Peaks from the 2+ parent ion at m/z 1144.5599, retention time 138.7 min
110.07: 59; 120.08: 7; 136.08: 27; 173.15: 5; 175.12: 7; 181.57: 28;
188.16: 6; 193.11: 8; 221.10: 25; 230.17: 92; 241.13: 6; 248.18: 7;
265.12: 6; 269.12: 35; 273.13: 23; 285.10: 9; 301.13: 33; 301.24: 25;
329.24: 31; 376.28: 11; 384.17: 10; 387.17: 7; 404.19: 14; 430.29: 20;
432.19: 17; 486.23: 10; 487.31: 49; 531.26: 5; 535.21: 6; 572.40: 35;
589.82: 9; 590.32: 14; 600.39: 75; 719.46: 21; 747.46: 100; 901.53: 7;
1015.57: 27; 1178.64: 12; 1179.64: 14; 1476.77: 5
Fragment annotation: 110.07: imm H, 120.08: imm F, 136.08: imm Y, 230.17: intact tag, 265.12: int YT, 269.12: int PGN, 273.13: int HY-28, 285.10: int M(ox)H, 301.13: int HY, 301.24: a1, 329.24: b1, 430.29: b2, 432.19: int PGNY, 487.31: b3, 531.26: int PGNYV, 535.21: y4, 572.40: a4, 600.39: b4, 719.46: a5, 747.46: b5, 901.53: b7, 1015.57: b8, 1178.64: b9, 1179.64: b9 iso1, 1476.77: b12-17
Call: (tmt)-VTGLFPGNYVESIM(ox)HYTD
ID confidence: confident, 99%
PTMs: a TMT 6/10/11-plex tag on the N-terminus and oxidation on M14 | Formula: C101[13C]4H155N22[15N]O32S | Mass error: +0.8 ppm | Matched intensity: 82% | Cleavages seen: 9 of 17 | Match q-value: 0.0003 | Precursor neutral mass: 2287.105 Da

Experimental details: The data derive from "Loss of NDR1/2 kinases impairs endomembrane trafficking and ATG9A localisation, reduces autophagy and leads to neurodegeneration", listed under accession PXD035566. Sample source (organism): Mus musculus. Sample details: strain: C57BL/6J background; material: hippocampus; time: postnatal day 20; extract: total proteome (phospho-enrichment flow-through), high-pH reversed-phase fraction; tmt mix: 5 control and 5 Ndr1/2 double knockout hippocampi; fraction: high-pH fraction 4. Digestion of the proteins employed trypsin. The spectra come from Orbitrap Eclipse, and fragmentation was by HCD.